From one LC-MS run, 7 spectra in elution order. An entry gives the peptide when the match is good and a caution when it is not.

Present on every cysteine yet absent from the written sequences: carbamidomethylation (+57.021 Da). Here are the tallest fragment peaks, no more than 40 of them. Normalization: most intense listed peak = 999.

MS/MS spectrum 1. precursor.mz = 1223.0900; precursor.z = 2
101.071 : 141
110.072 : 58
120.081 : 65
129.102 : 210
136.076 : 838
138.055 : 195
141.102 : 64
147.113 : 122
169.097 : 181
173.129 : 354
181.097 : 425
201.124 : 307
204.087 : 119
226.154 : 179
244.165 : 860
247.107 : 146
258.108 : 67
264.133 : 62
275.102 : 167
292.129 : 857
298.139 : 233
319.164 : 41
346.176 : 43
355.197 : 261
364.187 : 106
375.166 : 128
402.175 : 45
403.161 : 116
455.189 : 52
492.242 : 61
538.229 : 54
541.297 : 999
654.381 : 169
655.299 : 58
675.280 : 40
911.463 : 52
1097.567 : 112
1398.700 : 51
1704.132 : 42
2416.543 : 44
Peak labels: 101.07 = Q immonium; 129.10 = y1-H2O; 136.08 = Y immonium; 141.10 = internal PA-CO; 147.11 = y1; 169.10 = internal PA; 173.13 = a2; 201.12 = b2; 226.15 = y2-H2O; 244.17 = y2; 258.11 = internal EQ; 264.13 = internal YQ-CO; 292.13 = internal YQ; 298.14 = internal PAE; 346.18 = b3-H2O; 355.20 = y3-H2O; 364.19 = b3; 403.16 = internal TN(+0.98)W; 455.19 = internal YQY; 492.24 = b4; 541.30 = y5; 654.38 = y6; 655.30 = b5; 1398.70 = y12
Sequence: TVYQYQYTN(+0.98)WSVEQLPAEPK
Reliability: 0.65
Could also be: TVYQYQYTNWSVEQLPAEPK picked at isotope +1, probability 0.25
The 1 Da shift has two readings: isotope or deamidation.

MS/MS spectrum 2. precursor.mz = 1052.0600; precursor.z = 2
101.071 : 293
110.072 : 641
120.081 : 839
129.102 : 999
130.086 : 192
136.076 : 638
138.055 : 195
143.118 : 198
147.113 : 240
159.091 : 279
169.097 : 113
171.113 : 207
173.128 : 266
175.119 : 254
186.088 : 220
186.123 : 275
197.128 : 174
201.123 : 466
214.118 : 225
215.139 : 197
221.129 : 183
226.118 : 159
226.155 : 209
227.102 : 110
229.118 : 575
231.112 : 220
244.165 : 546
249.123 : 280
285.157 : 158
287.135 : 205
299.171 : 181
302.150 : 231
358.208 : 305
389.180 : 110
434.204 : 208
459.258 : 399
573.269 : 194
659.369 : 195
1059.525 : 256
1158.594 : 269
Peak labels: 101.07 = Q immonium; 120.08 = F immonium; 129.10 = y1-H2O; 130.09 = y1-NH3; 147.11 = y1; 221.13 = a2; 226.16 = y2-H2O; 231.11 = b2-H2O; 244.17 = y2; 249.12 = b2; 285.16 = internal ANV; 287.14 = internal TAN; 299.17 = internal GIQ; 302.15 = b3-H2O; 358.21 = y3; 434.20 = b4; 459.26 = y4; 573.27 = b6-NH3; 659.37 = y6; 1059.53 = y10; 1158.59 = y11
Sequence: FTANVGIQIVGDDLTVTNPK picked at isotope +1
Reliability: 0.90
Molecular formula: C93H152N24O31

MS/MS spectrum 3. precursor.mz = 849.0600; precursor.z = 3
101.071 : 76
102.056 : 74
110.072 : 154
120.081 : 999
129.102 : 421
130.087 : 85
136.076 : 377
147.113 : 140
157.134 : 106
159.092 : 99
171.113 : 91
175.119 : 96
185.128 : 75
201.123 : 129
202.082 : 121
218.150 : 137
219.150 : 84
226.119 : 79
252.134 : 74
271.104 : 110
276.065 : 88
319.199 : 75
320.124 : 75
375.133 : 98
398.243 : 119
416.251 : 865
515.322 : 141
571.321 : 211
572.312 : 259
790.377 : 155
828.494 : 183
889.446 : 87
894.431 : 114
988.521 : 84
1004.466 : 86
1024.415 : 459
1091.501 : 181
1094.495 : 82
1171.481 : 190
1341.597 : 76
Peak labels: 101.07 = a2; 120.08 = F immonium; 129.10 = y1-H2O; 130.09 = y1-NH3; 147.11 = y1; 157.13 = internal AL-CO; 171.11 = internal VA; 185.13 = internal AL; 201.12 = y2-NH3; 218.15 = y2; 276.07 = internal CD; 319.20 = y3; 320.12 = internal FGD; 375.13 = internal DVC; 398.24 = y4-H2O; 416.25 = y4; 515.32 = y5; 790.38 = y7; 889.45 = y8; 1004.47 = y9; 1024.42 = b10; 1091.50 = y10; 1171.48 = b11; 1341.60 = b13
Sequence: GADRMSSFGDFVALSDVCDVPTAK
Reliability: 0.99
Molecular formula: C108H169N29O38S2; Mass error: -1.7 ppm

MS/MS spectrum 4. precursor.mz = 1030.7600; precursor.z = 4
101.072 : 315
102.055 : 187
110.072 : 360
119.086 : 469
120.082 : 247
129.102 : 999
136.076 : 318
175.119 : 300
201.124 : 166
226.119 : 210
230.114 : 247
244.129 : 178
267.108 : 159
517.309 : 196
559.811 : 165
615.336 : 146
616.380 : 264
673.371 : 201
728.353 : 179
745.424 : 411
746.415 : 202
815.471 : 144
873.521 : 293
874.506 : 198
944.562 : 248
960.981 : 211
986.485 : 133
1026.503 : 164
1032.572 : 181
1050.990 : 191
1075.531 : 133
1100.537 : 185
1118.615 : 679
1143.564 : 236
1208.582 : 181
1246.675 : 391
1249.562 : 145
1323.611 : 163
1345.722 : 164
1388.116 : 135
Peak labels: 101.07 = Q immonium; 102.06 = E immonium; 110.07 = H immonium; 136.08 = Y immonium; 175.12 = y1; 201.12 = internal VT; 226.12 = b2-H2O; 230.11 = internal TQ; 244.13 = b2; 267.11 = internal EH; 517.31 = y4; 559.81 = y10++; 615.34 = y11-NH3++; 616.38 = y5; 673.37 = y12++; 728.35 = b6; 745.42 = y6; 873.52 = y7; 944.56 = y8; 960.98 = y18++; 1118.62 = y10; 1143.56 = b19++; 1246.68 = y11; 1249.56 = b10; 1345.72 = y12
Sequence: KDIENQYETQITQIEHEVSSSGQEVQSSAKEVTQLR picked at isotope +1
Reliability: 0.55
Could also be: KDIENQYETQITQ(+0.98)IEHEVSSSGQEVQSSAKEVTQLR, probability 0.30
The 1 Da shift has two readings: isotope or deamidation.

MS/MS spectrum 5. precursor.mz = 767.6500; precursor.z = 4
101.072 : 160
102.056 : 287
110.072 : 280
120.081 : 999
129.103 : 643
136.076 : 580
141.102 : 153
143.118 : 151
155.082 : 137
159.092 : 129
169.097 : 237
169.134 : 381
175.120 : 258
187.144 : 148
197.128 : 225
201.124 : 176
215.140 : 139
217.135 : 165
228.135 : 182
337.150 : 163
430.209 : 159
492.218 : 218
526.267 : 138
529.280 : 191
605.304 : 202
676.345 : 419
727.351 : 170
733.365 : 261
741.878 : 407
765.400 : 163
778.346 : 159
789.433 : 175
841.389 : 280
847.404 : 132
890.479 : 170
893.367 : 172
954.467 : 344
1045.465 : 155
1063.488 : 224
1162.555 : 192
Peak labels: 101.07 = Q immonium; 110.07 = H immonium; 120.08 = F immonium; 129.10 = y1-H2O; 430.21 = internal PAFN; 526.27 = y5; 727.35 = y8; 733.37 = y15-NH3++; 741.88 = y15++; 841.39 = y9; 954.47 = y10
Sequence: (+43.01)-HIAQLAGNSDLILPVPAFNVINGGSHAGNK
Reliability: 0.60

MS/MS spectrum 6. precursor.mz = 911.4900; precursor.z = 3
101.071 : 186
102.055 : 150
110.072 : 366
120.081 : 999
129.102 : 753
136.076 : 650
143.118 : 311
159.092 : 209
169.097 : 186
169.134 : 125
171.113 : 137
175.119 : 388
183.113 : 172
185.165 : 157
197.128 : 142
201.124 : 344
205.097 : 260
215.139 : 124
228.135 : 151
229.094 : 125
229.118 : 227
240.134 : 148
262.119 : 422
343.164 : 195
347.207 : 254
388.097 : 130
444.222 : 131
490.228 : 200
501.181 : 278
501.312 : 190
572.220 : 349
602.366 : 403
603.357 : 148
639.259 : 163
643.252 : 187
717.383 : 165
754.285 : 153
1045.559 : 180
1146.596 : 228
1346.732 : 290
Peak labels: 120.08 = F immonium; 175.12 = y1; 205.10 = b2; 228.14 = internal GGI; 262.12 = b3; 490.23 = b5; 501.31 = y4; 602.37 = y5; 717.38 = y6; 1045.56 = y9; 1146.60 = y10; 1346.73 = y12
Sequence: FGGIDILVNN(+0.98)ASAISLTNTLDTPTKR
Reliability: 0.35
Could also be: FGGIDILVN(+0.98)NASAISLTNTLDTPTKR, probability 0.30; FGGIDILVNNASAISLTNTLDTPTKR picked at isotope +1, probability 0.25

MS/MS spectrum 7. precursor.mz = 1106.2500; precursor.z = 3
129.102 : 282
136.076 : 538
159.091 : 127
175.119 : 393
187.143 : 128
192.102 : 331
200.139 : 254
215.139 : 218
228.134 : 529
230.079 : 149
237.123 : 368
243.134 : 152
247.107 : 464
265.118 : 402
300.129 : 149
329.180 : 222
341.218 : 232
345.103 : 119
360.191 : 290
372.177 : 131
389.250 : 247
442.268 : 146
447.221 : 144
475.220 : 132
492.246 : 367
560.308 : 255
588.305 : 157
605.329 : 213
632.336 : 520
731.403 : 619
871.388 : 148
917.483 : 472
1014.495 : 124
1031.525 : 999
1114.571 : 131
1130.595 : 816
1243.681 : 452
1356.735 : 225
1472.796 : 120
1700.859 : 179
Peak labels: 136.08 = Y immonium; 159.09 = W immonium; 175.12 = y1; 187.14 = internal TL-CO; 200.14 = internal LN-CO; 215.14 = internal TL; 228.13 = internal LN; 230.08 = internal ND; 237.12 = a2; 243.13 = internal LE; 247.11 = b2-H2O; 265.12 = b2; 300.13 = internal GGGQ; 329.18 = internal TLN; 341.22 = internal LNI; 345.10 = internal NDD; 360.19 = b3-H2O; 372.18 = internal LEE; 389.25 = y3; 442.27 = internal TLNI; 475.22 = b4-NH3; 492.25 = b4; 588.31 = b5-NH3; 605.33 = b5; 632.34 = y5; 731.40 = y6; 917.48 = y7; 1014.50 = y8-NH3; 1031.53 = y8; 1130.60 = y9; 1243.68 = y10; 1700.86 = y14
Sequence: YTLNILEEIGGGQKVNDDIIVNWVNETLR picked at isotope +1
Reliability: 0.80
Could also be: YTLNILEEIGGGQ(+0.98)KVNDDIIVNWVNETLR, probability 0.05
The 1 Da shift has two readings: isotope or deamidation.

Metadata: This one is from Homo sapiens. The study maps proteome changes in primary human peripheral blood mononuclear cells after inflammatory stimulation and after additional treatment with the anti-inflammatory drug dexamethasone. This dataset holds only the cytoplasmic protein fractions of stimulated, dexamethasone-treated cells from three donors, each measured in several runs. Digestion enzyme: trypsin. Fragmentation type: HCD.